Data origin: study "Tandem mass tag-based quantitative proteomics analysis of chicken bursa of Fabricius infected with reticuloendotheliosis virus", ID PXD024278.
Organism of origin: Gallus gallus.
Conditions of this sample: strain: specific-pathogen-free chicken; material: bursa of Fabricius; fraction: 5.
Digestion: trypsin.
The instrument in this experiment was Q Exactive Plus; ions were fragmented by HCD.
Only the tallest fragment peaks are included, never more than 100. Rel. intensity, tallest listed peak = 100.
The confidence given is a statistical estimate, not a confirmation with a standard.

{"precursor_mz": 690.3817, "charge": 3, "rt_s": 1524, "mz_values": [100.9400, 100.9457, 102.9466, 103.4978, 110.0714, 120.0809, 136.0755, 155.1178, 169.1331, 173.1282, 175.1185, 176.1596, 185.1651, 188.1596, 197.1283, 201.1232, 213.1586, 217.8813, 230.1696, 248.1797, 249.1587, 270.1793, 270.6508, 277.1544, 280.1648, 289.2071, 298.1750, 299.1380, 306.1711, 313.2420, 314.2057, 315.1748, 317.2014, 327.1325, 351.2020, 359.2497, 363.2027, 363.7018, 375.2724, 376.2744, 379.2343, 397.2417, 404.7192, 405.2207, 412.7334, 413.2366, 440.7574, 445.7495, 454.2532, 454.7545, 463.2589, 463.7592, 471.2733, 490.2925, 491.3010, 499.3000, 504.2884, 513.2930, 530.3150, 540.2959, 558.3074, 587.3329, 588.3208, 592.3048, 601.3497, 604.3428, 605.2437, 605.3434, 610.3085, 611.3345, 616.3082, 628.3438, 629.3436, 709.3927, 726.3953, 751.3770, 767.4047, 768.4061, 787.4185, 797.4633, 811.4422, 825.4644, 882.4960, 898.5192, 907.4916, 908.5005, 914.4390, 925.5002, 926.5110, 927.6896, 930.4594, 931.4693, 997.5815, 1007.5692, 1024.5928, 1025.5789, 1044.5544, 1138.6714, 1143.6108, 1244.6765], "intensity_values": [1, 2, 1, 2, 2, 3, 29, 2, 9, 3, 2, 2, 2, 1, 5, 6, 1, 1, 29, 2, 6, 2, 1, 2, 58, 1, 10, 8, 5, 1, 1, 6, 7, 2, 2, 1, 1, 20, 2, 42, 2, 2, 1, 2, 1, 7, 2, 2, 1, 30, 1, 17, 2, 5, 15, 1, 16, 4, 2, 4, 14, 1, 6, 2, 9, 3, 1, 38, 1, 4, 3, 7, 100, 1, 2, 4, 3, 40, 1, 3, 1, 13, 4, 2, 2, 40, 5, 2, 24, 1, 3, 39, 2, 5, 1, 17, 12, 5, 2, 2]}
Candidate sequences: {"(tmt)-SPGSAPVTVIYYNDK(tmt)": "99%"}
Share of listed intensity explained: 77%
Bonds covered: 13 of 14
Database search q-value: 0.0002
Protein match: Ig-like domain-containing protein (A0A8V0ZVP0)
Residues: 59-73
Organism: Gallus gallus
Order not shown by the fragments: P2-G3
Peak annotations: y(1) (376.2744), y(2) (491.3010), y(3) (605.3434), y(4) (768.4061), y(5) (931.4693), y(6) (1044.5544), y(7) (1143.6108), y(8) (1244.6765), b(1) (317.2014), b(3) (471.2733), b(4) (558.3074), b(5) (629.3436), b(6) (726.3953), b(7) (825.4644), b(8) (926.5110), b(9) (1025.5789), b(10) (1138.6714), y(1)-NH3 (359.2497), y(3)-H2O (587.3329), y(3)-NH3 (588.3208), y(4)-NH3 (751.3770), y(5)-NH3 (914.4390), b(4)-H2O (540.2959), b(5)-H2O (611.3345), b(8)-H2O (908.5005), b(9)-H2O (1007.5692), a(1) (289.2071), a(4) (530.3150), a(5) (601.3497), a(8) (898.5192), a(9) (997.5815), internal-PV-CO (169.1331), internal-VT-CO (173.1282), internal-VI-CO (185.1651), internal-PV (197.1283), internal-VT (201.1232), internal-VI (213.1586), internal-IY-CO (249.1587), internal-IY (277.1544), internal-PVT-H2O (280.1648), internal-PVT (298.1750), internal-YY-CO (299.1380), internal-TVI (314.2057), internal-YY (327.1325), internal-PVTV (397.2417), Imm-Y (136.0755), tag ion (230.1696)